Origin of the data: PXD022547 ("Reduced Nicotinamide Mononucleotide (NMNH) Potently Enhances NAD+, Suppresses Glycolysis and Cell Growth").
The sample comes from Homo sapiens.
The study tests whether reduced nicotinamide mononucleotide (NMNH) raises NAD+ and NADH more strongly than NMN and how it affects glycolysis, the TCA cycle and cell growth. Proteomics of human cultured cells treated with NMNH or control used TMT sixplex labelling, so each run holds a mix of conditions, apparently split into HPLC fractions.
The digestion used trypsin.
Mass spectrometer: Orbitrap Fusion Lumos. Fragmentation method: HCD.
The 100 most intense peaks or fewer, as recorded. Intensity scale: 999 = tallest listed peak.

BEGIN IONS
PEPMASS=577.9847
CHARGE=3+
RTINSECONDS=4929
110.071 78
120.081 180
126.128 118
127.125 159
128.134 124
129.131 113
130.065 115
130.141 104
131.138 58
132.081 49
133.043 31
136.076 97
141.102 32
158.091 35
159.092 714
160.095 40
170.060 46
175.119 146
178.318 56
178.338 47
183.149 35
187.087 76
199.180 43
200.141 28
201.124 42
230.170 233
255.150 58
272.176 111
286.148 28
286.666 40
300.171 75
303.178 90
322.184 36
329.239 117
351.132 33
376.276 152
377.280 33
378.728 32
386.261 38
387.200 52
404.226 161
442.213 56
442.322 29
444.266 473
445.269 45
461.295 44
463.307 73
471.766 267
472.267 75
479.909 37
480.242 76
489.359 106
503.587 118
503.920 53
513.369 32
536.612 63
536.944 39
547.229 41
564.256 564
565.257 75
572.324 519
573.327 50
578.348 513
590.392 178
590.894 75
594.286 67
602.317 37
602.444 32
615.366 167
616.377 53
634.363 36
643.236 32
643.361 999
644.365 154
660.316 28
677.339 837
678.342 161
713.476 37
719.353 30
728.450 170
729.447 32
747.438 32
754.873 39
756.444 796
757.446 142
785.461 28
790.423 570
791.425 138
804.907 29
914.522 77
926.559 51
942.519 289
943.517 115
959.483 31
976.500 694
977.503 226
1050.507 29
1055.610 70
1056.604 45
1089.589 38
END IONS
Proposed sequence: (tmt)-VN(deam)QAIWLLC(cam)TGAR
Reliability: 0.99
Precursor mass error: -1.0 ppm
Matched intensity: 73%
Cleavages seen: 11 of 12
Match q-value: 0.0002
Precursor neutral mass: 1730.932 Da
Stretches of unproven order: G11-A12
Explained peaks: 175.12 y1, 303.18 y3, 404.23 y4, 564.26 y5, 677.34 y6, 790.42 y7, 976.50 y8, 1089.59 y9, 329.24 b1, 444.27 b2, 572.32 b3, 643.36 b4, 756.44 b5, 942.52 b6, 1055.61 b7, 158.09 y1-NH3, 286.15 y3-NH3, 387.20 y4-NH3, 547.23 y5-NH3, 660.32 y6-NH3, 959.48 y8-NH3, 480.24 y8-NH3++, 615.37 a4, 728.45 a5, 272.18 IW-CO internal, 300.17 IW internal, 133.04 Imm-C(cam), 159.09 Imm-W, 230.17 cleaved tag, 126.13 reporter, 127.13 reporter, 128.13 reporter, 129.13 reporter, 130.14 reporter, 131.14 reporter, 160.10 Imm-W isotope, 445.27 b2 isotope, 565.26 y5 isotope, 573.33 b3 isotope, 644.37 b4 isotope, 678.34 y6 isotope, 729.45 a5 isotope, 757.45 b5 isotope, 791.43 y7 isotope, 943.52 b6 isotope, 977.50 y8 isotope